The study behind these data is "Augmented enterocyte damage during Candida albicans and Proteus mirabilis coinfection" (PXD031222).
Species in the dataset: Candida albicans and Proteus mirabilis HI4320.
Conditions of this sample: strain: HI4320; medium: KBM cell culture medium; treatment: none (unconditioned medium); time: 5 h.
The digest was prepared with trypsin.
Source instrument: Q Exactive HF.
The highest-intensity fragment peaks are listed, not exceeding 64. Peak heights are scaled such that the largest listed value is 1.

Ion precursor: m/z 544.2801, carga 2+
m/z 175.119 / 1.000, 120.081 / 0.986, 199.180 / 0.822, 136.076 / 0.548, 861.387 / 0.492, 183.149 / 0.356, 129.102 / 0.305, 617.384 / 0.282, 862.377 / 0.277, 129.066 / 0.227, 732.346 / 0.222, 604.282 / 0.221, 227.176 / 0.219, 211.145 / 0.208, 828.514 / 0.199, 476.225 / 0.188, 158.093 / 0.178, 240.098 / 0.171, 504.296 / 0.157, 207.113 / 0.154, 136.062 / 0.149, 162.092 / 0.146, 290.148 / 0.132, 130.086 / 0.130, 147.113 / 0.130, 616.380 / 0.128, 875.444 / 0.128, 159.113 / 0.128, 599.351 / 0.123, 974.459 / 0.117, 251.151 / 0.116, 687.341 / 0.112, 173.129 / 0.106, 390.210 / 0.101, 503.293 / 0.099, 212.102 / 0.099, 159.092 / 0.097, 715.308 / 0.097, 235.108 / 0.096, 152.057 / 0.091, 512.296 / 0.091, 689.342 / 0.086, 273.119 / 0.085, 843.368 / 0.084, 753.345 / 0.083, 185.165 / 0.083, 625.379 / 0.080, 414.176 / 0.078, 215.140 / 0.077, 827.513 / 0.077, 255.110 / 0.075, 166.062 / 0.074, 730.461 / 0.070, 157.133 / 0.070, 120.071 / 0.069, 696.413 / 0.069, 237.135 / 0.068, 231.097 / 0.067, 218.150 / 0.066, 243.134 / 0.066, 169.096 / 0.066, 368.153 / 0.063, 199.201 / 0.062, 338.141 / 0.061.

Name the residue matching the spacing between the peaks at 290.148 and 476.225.
The gap equals 186.077 and corresponds to tryptophan (W), which has a residue mass of 186.079.

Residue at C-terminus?
Arginine (R)

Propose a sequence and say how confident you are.
LLEQQWDR - confident

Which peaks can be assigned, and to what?
175.119 is y_1, 290.148 is y_2, 476.225 is y_3, 604.282 is y_4, 732.346 is y_5, 861.387 is y_6, 974.459 is y_7, 227.176 is b_2, 158.093 is y_1-NH3, 273.119 is y_2-NH3, 715.308 is y_5-NH3, 843.368 is y_6-H2O, 199.180 is a_2, 159.092 is imm W